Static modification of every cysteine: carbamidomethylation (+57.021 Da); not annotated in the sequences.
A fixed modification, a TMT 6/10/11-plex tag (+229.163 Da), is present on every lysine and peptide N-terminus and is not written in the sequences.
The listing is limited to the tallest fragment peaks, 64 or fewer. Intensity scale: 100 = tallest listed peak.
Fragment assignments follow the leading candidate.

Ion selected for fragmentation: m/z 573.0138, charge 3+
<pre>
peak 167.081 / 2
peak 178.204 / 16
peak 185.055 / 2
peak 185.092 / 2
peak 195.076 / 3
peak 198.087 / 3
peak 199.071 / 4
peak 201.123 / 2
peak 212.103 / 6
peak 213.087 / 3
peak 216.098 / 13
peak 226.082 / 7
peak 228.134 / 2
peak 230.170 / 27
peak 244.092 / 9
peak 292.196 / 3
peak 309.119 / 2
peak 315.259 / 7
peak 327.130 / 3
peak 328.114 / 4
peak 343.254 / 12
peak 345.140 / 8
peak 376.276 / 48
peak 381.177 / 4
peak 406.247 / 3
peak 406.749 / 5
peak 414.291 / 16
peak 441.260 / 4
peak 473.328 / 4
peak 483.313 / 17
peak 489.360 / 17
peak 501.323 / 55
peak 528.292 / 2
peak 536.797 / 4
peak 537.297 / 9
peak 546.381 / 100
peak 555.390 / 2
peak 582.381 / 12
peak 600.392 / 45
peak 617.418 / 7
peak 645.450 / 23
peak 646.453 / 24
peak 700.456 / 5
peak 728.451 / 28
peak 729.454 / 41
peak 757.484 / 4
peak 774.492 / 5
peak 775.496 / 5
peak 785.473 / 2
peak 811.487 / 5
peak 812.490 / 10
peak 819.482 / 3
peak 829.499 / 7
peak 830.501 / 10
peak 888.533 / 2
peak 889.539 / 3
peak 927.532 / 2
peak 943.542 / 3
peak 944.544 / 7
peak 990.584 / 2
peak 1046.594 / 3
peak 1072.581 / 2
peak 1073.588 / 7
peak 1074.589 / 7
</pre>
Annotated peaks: y1 +K 376.276; y2 +L 489.360; y3 +G 546.381; y4 +V 645.450; y5 +E 774.492; y6 +N 888.533; b1 +I 343.254; b2 +A 414.291; b3 +S 501.323; b4 +V 600.392; b5 +Q 728.451; b6 +T 829.499; b7 +N 943.542; b8 +E 1072.581; b3-H2O 483.313; b4-H2O 582.381; b6-H2O 811.487; a1 315.259; a3 473.328; a5 700.456; int(TN-H2O) 198.087; int(TN) 216.098; int(NE-H2O) 226.082; int(VQ) 228.134; int(NE) 244.092; int(TNE-H2O) 327.130; int(TNE) 345.140; tag ion 230.170; y6 isotope 889.539
Best candidate: IASVQTNEVGLK
Estimated probability: 0.99
Next best: none found
Calculated mass: 1716.0187 Da; Backbone bonds with an ion: 11 of 11; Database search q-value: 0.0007; Protein match: Carbamoyl-phosphate synthase [ammonia], mitochondrial (Cps1, Q8C196); Residues the ladder does not order: none

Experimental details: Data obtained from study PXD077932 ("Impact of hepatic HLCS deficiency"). This one is from Mus musculus. Sample conditions: run type: fraction series; material: liver; genotype: Hlcs floxed; time: 24 h fasted; tmt mix: eGFP-injected control and iCre-injected Hlcs liver knockout; fraction: 7. Digest: trypsin. Recorded with HCD fragmentation (instrument: Orbitrap Fusion Lumos).